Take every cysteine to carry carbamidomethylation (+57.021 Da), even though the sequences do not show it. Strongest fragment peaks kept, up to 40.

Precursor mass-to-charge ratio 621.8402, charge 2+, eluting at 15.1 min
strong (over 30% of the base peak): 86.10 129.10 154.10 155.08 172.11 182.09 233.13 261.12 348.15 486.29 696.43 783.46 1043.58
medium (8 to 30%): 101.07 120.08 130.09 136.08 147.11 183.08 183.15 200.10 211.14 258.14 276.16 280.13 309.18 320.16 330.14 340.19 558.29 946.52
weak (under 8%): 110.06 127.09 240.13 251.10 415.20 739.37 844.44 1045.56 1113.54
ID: QAPYSPLPIEK 99%
Mods: none | Calculated monoisotopic mass: 1241.6656 Da | Cleavages seen: 7 of 10 | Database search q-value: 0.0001 | From protein: ATP synthase subunit alpha (atpA, P55987) | Residues: 423-433 | Species: Helicobacter pylori | Measured neutral mass: 1241.666 Da | Order not shown by the fragments: Q1-A2, P6-L7, P8-I9
Labelled peaks: 147.11 -> y1, 276.16 -> y2, 486.29 -> y4, 696.43 -> y6, 783.46 -> y7, 946.52 -> y8, 1043.58 -> y9, 200.10 -> b2, 129.10 -> y1-H2O, 130.09 -> y1-NH3, 258.14 -> y2-H2O, 182.09 -> b2-H2O, 183.08 -> b2-NH3, 280.13 -> b3-NH3, 739.37 -> b7-H2O, 101.07 -> a1, 172.11 -> a2, 183.15 -> int PL-CO, 211.14 -> int PL, 233.13 -> int PY-CO, 251.10 -> int YS, 261.12 -> int PY, 330.14 -> int PYS-H2O, 340.19 -> int PIE, 348.15 -> int PYS, 558.29 -> int PYSPL, 86.10 -> immonium L/I, 136.08 -> immonium Y

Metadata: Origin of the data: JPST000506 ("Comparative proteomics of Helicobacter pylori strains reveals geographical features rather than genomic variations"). Sample conditions: organism: Helicobacter pylori. Digestion of the proteins employed trypsin.